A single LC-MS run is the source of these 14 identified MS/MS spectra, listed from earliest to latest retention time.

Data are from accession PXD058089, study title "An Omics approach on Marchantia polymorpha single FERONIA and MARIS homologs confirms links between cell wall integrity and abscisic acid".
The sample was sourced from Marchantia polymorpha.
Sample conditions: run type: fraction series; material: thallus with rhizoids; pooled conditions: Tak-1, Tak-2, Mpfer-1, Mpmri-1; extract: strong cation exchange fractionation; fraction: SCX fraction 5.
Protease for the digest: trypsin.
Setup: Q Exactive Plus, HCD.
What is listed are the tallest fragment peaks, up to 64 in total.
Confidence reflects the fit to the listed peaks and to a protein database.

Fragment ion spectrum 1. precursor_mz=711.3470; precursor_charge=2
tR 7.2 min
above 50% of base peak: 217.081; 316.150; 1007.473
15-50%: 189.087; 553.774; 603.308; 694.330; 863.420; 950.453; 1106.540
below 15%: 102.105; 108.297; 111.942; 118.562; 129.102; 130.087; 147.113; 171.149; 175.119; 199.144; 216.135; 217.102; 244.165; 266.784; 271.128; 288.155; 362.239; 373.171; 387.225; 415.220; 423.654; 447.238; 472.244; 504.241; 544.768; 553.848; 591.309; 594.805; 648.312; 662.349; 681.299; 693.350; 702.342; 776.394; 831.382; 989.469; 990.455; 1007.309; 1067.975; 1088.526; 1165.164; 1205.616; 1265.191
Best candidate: SEVVGSSNAGGDSKK
How sure: 99%
Next best: -
Modifications: none; Elemental formula: C56H96N18O25; Precursor neutral mass: 1420.679 Da
Peak assignments: 147.113 y1, 362.239 y3, 591.309 y6, 662.349 y7, 776.394 y8, 863.420 y9, 950.453 y10, 1007.473 y11, 504.241 y11^2, 1106.540 y12, 553.774 y12^2, 1205.616 y13, 603.308 y13^2, 217.081 b2, 316.150 b3, 415.220 b4, 472.244 b5, 831.382 b9, 129.102 y1-H2O, 130.087 y1-NH3, 989.469 y11-H2O, 990.455 y11-NH3, 1088.526 y12-H2O, 544.768 y12-H2O^2, 189.087 a2, 288.155 a3, 387.225 a4, 702.342 precursor-H2O^2, 171.149 int VV-CO, 199.144 int VV, 216.135 int SK

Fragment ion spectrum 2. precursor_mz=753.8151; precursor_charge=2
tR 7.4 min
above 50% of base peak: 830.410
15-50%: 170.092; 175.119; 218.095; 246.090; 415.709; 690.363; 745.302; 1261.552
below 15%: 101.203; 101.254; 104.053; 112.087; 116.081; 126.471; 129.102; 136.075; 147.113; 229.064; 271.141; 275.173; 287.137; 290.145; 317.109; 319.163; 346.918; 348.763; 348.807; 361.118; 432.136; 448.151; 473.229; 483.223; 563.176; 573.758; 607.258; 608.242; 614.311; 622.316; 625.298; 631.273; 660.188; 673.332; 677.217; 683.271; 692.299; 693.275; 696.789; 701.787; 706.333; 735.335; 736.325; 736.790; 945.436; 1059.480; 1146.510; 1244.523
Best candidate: NMDSNDPSNNKDR
How sure: 99%
Next best: -
Modifications: none; Elemental formula: C56H91N21O26S; Precursor neutral mass: 1505.616 Da
Peak assignments: 175.119 y1, 290.145 y2, 830.410 y7, 415.709 y7^2, 945.436 y8, 1059.480 y9, 1146.510 y10, 573.758 y10^2, 1261.552 y11, 631.273 y11^2, 696.789 y12^2, 246.090 b2, 361.118 b3, 448.151 b4, 677.217 b6, 1244.523 y11-NH3, 229.064 b2-NH3, 660.188 b6-NH3, 218.095 a2, 745.302 precursor-NH3^2, 317.109 int DSN, 432.136 int DSND, 104.053 immonium M, 112.087 immonium R-NH3

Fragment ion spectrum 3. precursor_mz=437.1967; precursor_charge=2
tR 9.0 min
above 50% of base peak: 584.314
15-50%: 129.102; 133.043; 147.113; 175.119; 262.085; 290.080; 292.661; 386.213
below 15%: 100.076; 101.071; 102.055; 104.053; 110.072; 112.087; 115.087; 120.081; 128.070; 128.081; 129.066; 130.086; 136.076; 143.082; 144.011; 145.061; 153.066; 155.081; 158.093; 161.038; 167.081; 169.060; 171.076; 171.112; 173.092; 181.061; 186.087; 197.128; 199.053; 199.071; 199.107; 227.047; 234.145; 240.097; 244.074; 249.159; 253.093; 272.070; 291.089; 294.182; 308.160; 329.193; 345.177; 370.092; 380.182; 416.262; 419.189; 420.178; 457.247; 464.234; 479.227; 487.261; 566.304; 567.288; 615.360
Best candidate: C[+57.0215]EPTGPGR
How sure: 99%
Next best: -
Modifications: carbamidomethylation on C1; Elemental formula: C34H56N12O13S; Precursor neutral mass: 872.379 Da
Peak assignments: 175.119 y1, 329.193 y3, 386.213 y4, 487.261 y5, 584.314 y6, 292.661 y6^2, 290.080 b2, 158.093 y1-NH3, 566.304 y6-H2O, 567.288 y6-NH3, 272.070 b2-H2O, 133.043 a1, 262.085 a2, 155.081 int GP, 171.112 int PT-CO, 199.107 int PT, 102.055 immonium E, 112.087 immonium R-NH3

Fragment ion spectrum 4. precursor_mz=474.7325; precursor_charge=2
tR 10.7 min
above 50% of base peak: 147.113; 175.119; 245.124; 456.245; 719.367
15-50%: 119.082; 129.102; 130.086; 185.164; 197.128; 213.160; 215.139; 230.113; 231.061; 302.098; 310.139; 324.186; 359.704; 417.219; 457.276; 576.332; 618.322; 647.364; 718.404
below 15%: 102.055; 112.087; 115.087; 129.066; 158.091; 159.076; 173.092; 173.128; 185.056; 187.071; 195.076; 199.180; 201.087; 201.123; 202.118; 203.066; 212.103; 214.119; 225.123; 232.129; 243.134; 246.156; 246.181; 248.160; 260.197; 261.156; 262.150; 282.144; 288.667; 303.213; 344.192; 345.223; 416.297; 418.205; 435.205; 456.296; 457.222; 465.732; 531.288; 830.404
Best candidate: DDAAC[+57.0215]IKR
How sure: 99%
Next best: -
Modifications: carbamidomethylation on C5; Elemental formula: C37H65N13O14S; Precursor neutral mass: 947.450 Da
Peak assignments: 175.119 y1, 303.213 y2, 416.297 y3, 576.332 y4, 288.667 y4^2, 647.364 y5, 324.186 y5^2, 718.404 y6, 359.704 y6^2, 417.219 y7^2, 231.061 b2, 302.098 b3, 158.091 y1-NH3, 203.066 a2, 112.087 immonium R-NH3

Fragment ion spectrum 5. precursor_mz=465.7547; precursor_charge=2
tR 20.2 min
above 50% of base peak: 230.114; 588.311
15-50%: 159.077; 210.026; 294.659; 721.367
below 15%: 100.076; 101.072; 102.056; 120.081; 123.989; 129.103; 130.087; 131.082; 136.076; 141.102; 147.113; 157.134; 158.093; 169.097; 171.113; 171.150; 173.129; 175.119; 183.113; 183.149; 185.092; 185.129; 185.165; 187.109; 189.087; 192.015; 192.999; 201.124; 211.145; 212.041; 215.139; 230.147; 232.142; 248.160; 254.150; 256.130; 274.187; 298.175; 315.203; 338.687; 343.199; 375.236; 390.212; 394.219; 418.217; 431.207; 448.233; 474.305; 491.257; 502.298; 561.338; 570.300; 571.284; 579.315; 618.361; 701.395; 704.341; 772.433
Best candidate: SAALPTSQR
How sure: 99%
Next best: -
Modifications: none; Elemental formula: C38H67N13O14; Precursor neutral mass: 929.495 Da
Peak assignments: 175.119 y1, 390.212 y3, 491.257 y4, 588.311 y5, 294.659 y5^2, 701.395 y6, 772.433 y7, 159.077 b2, 230.114 b3, 343.199 b4, 158.093 y1-NH3, 570.300 y5-H2O, 571.284 y5-NH3, 131.082 a2, 315.203 a4, 157.134 int AL-CO, 183.149 int LP-CO, 185.129 int AL, 189.087 int TS, 211.145 int LP, 101.072 immonium Q

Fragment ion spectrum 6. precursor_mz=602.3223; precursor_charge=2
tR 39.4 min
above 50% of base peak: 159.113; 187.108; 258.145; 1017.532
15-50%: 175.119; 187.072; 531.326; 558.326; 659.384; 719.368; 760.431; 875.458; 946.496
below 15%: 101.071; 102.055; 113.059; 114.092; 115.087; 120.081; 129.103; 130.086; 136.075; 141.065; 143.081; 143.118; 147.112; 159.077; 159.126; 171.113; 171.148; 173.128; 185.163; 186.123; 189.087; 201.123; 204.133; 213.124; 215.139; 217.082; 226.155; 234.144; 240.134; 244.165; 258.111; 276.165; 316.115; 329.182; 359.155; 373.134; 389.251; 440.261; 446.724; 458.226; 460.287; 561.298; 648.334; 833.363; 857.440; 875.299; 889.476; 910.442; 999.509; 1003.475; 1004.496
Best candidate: SVAADTGAAAITR
How sure: 99%
Next best: -
Modifications: none; Elemental formula: C49H86N16O19; Precursor neutral mass: 1202.630 Da
Peak assignments: 175.119 y1, 276.165 y2, 389.251 y3, 460.287 y4, 531.326 y5, 659.384 y7, 760.431 y8, 875.458 y9, 946.496 y10, 1017.532 y11, 187.108 b2, 258.145 b3, 329.182 b4, 857.440 y9-H2O, 240.134 b3-H2O, 159.113 a2, 115.087 int AA-CO, 141.065 int TG-H2O, 143.081 int AA, 143.118 int VA-CO, 159.077 int TG, 171.113 int VA, 189.087 int DT-CO, 215.139 int IT, 217.082 int DT, 258.111 int AAD, 359.155 int AADT
Probably mixed in: GEEGIASGSLER, 2+, precursor 602.79. Ions: 187.072 b2, 316.115 b3, 373.134 b4, 561.298 y5, 648.334 y6, 719.368 y7, 889.476 y9

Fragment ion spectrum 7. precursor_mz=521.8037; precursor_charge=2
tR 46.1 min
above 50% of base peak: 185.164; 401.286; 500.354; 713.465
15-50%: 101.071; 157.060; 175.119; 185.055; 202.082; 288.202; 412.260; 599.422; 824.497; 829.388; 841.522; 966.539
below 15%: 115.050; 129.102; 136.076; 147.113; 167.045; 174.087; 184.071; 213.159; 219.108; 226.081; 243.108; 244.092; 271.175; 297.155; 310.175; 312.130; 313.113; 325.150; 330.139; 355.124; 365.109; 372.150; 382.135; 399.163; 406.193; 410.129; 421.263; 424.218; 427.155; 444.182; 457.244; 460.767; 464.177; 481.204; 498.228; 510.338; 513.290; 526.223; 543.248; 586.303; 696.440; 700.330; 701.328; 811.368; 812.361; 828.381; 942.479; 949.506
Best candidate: SNQNVVLLR
How sure: 99%
Next best: -
Modifications: none; Elemental formula: C44H79N15O14; Precursor neutral mass: 1041.593 Da
Peak assignments: 175.119 y1, 288.202 y2, 401.286 y3, 500.354 y4, 599.422 y5, 713.465 y6, 841.522 y7, 421.263 y7^2, 202.082 b2, 330.139 b3, 444.182 b4, 543.248 b5, 271.175 y2-NH3, 696.440 y6-NH3, 824.497 y7-NH3, 184.071 b2-H2O, 185.055 b2-NH3, 312.130 b3-H2O, 313.113 b3-NH3, 427.155 b4-NH3, 526.223 b5-NH3, 174.087 a2, 513.290 precursor-NH3^2, 185.164 int VL-CO, 213.159 int VL, 243.108 int NQ, 101.071 immonium Q

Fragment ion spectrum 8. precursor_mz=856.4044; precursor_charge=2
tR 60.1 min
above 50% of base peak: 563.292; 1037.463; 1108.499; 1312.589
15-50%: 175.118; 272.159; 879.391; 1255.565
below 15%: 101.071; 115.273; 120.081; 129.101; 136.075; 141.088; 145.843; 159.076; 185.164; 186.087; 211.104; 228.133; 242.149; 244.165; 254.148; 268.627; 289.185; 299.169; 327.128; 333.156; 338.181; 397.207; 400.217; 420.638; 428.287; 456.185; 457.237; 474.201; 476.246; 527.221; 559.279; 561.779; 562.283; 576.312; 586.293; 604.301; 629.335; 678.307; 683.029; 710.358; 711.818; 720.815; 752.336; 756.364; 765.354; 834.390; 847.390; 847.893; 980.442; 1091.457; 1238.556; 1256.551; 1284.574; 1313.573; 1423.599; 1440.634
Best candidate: TGLQGFAGTNSDPQYR
How sure: 99%
Next best: -
Modifications: none; Elemental formula: C73H110N22O26; Precursor neutral mass: 1710.794 Da
Peak assignments: 175.118 y1, 338.181 y2, 563.292 y4, 765.354 y6, 879.391 y7, 980.442 y8, 1037.463 y9, 1108.499 y10, 1255.565 y11, 1312.589 y12, 1440.634 y13, 159.076 b2, 272.159 b3, 400.217 b4, 457.237 b5, 604.301 b6, 711.818 y13-H2O^2, 254.148 b3-H2O, 586.293 b6-H2O, 244.165 a3, 576.312 a6, 847.390 precursor-H2O^2, 847.893 precursor-NH3^2, 186.087 int QG, 242.149 int LQ, 299.169 int GLQ, 333.156 int QGF, 101.071 immonium Q, 120.081 immonium F, 136.075 immonium Y

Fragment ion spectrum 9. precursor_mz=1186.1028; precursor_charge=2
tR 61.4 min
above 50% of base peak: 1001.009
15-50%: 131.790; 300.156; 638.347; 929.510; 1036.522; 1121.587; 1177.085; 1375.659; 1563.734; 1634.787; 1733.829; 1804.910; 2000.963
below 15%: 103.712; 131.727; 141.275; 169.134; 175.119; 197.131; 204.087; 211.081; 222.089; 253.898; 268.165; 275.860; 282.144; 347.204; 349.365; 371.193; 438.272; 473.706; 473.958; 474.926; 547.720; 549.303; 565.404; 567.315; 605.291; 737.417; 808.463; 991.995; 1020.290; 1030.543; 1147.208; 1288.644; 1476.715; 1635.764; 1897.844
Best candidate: EVAAPVAVASTSEETPKVEETAR
How sure: 99%
Next best: -
Modifications: none; Elemental formula: C100H167N27O39; Precursor neutral mass: 2370.191 Da
Peak assignments: 175.119 y1, 347.204 y3, 605.291 y5, 929.510 y8, 1030.543 y9, 1288.644 y11, 1375.659 y12, 1476.715 y13, 1563.734 y14, 1634.787 y15, 1733.829 y16, 1804.910 y17, 1001.009 y19^2, 1036.522 y20^2, 1121.587 y22^2, 300.156 b3, 371.193 b4, 567.315 b6, 638.347 b7, 737.417 b8, 808.463 b9, 991.995 y19-H2O^2, 282.144 b3-H2O, 549.303 b6-H2O, 1177.085 precursor-H2O^2, 268.165 int APV, 438.272 int PVAVA

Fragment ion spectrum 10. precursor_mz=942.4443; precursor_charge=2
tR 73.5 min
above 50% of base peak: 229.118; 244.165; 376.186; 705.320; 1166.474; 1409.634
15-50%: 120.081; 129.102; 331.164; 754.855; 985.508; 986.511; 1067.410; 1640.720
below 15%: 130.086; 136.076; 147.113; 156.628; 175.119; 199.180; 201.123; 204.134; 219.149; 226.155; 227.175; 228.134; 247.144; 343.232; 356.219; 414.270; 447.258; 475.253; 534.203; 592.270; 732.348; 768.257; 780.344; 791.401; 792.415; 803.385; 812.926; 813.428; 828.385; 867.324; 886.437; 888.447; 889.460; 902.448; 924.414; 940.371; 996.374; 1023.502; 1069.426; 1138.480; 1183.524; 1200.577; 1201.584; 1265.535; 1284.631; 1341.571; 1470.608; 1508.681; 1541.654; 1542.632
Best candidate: DLFVPEC[+57.0215]HEDVEAVPK
How sure: 99%
Next best: -
Modifications: carbamidomethylation on C7; Elemental formula: C83H126N20O28S; Precursor neutral mass: 1882.874 Da
Peak assignments: 147.113 y1, 244.165 y2, 343.232 y3, 414.270 y4, 886.437 y8, 1023.502 y9, 1183.524 y10, 592.270 y10^2, 1409.634 y12, 705.320 y12^2, 1508.681 y13, 754.855 y13^2, 828.385 y14^2, 229.118 b2, 376.186 b3, 475.253 b4, 1341.571 b11, 1470.608 b12, 1541.654 b13, 1640.720 b14, 129.102 y1-H2O, 130.086 y1-NH3, 226.155 y2-H2O, 201.123 a2, 447.258 a4, 219.149 int FV-CO, 247.144 int FV, 768.257 int PEC[+57.0215]HED, 120.081 immonium F

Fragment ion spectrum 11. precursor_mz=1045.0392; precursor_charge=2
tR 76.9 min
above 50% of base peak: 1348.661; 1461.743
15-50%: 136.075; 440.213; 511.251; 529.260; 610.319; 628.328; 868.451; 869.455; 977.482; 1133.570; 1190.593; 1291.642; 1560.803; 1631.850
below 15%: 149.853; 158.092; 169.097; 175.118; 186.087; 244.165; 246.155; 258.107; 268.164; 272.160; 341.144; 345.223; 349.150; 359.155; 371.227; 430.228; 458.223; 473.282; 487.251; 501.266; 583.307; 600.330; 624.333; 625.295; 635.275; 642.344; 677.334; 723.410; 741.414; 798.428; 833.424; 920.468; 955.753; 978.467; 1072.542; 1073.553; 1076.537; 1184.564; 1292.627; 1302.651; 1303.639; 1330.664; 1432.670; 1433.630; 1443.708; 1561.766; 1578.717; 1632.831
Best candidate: AGETVAVIGTGGVGSSC[+57.0215]LQVAR
How sure: 99%
Next best: -
Modifications: carbamidomethylation on C17; Elemental formula: C86H149N27O31S; Precursor neutral mass: 2088.064 Da
Peak assignments: 175.118 y1, 246.155 y2, 345.223 y3, 473.282 y4, 833.424 y7, 920.468 y8, 977.482 y9, 1133.570 y11, 1190.593 y12, 1291.642 y13, 1348.661 y14, 1461.743 y15, 1560.803 y16, 1631.850 y17, 258.107 b3, 359.155 b4, 458.223 b5, 529.260 b6, 628.328 b7, 741.414 b8, 798.428 b9, 158.092 y1-NH3, 341.144 b4-H2O, 440.213 b5-H2O, 511.251 b6-H2O, 610.319 b7-H2O, 430.228 a5, 501.266 a6, 600.330 a7, 272.160 int TVA, 371.227 int TVAV

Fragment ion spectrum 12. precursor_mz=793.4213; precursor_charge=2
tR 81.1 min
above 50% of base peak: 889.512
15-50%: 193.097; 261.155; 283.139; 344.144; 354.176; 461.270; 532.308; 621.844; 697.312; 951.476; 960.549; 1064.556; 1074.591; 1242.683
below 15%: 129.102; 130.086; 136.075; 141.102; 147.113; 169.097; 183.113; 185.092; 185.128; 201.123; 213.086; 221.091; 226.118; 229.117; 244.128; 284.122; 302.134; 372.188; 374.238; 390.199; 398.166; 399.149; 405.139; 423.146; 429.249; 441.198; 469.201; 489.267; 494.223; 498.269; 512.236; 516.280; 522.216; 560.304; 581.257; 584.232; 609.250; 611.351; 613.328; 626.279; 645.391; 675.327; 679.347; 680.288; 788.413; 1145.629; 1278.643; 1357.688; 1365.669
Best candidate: LDDPANAPFLASINK
How sure: 90%
Next best: -
Modifications: none; Elemental formula: C71H112N18O23; Precursor neutral mass: 1584.828 Da
Peak assignments: 147.113 y1, 261.155 y2, 374.238 y3, 461.270 y4, 532.308 y5, 645.391 y6, 889.512 y8, 960.549 y9, 1074.591 y10, 1145.629 y11, 1242.683 y12, 621.844 y12^2, 229.117 b2, 344.144 b3, 441.198 b4, 512.236 b5, 626.279 b6, 697.312 b7, 129.102 y1-H2O, 130.086 y1-NH3, 244.128 y2-NH3, 613.328 y12-NH3^2, 494.223 b5-H2O, 609.250 b6-NH3, 680.288 b7-NH3, 201.123 a2, 141.102 int PA-CO, 169.097 int PA, 185.092 int DP-CO, 185.128 int LA, 213.086 int DP, 283.139 int PAN, 284.122 int DPA, 354.176 int PANA, 398.166 int DPAN, 399.149 int DDPA, 429.249 int APFL, 516.280 int PFLAS

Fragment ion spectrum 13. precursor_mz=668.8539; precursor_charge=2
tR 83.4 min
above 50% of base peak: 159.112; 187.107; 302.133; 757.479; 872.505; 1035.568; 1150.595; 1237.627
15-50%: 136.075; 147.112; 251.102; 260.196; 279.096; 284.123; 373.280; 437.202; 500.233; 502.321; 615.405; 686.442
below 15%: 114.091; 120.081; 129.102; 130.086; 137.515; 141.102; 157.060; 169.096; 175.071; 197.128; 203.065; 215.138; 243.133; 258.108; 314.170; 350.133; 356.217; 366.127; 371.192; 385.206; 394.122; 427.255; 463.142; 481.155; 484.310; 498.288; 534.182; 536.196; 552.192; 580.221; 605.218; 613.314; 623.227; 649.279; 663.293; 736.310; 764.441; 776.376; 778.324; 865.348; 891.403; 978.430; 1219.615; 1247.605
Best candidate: VSDYDAAIELLK
How sure: 99%
Next best: -
Modifications: none; Elemental formula: C60H97N13O21; Precursor neutral mass: 1335.693 Da
Peak assignments: 147.112 y1, 260.196 y2, 373.280 y3, 502.321 y4, 615.405 y5, 686.442 y6, 757.479 y7, 872.505 y8, 1035.568 y9, 1150.595 y10, 1237.627 y11, 187.107 b2, 302.133 b3, 580.221 b5, 129.102 y1-H2O, 130.086 y1-NH3, 484.310 y4-H2O, 1219.615 y11-H2O, 169.096 b2-H2O, 284.123 b3-H2O, 159.112 a2, 175.071 int SD-CO, 203.065 int SD, 215.138 int IE-CO, 243.133 int IE, 251.102 int DY-CO, 258.108 int DAA, 279.096 int DY, 314.170 int AIE, 350.133 int YDA, 356.217 int IEL, 366.127 int SDY, 371.192 int DAAI, 385.206 int AAIE, 394.122 int DYD, 427.255 int AIEL, 481.155 int SDYD, 136.075 immonium Y

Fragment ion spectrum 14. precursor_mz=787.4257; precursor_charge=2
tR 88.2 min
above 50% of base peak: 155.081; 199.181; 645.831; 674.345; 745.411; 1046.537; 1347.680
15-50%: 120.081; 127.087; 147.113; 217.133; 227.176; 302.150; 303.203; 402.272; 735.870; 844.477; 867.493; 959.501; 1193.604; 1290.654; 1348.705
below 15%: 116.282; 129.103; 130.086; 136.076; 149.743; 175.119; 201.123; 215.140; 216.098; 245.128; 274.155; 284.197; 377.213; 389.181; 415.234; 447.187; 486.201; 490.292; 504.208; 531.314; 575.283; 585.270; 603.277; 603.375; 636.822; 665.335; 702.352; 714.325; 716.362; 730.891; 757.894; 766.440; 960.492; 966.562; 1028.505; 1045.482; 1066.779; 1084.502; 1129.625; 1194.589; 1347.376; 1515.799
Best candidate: LIGPFSDVVDEVGVK
How sure: 99%
Next best: -
Modifications: none; Elemental formula: C72H116N16O23; Precursor neutral mass: 1572.837 Da
Peak assignments: 147.113 y1, 303.203 y3, 402.272 y4, 531.314 y5, 745.411 y7, 844.477 y8, 959.501 y9, 1046.537 y10, 1193.604 y11, 1290.654 y12, 645.831 y12^2, 1347.680 y13, 674.345 y13^2, 730.891 y14^2, 227.176 b2, 284.197 b3, 129.103 y1-H2O, 130.086 y1-NH3, 636.822 y12-H2O^2, 665.335 y13-H2O^2, 199.181 a2, 127.087 int GP-CO, 155.081 int GP, 217.133 int PF-CO, 245.128 int PF, 302.150 int GPF, 389.181 int GPFS, 415.234 int IGPF, 447.187 int PFSD, 120.081 immonium F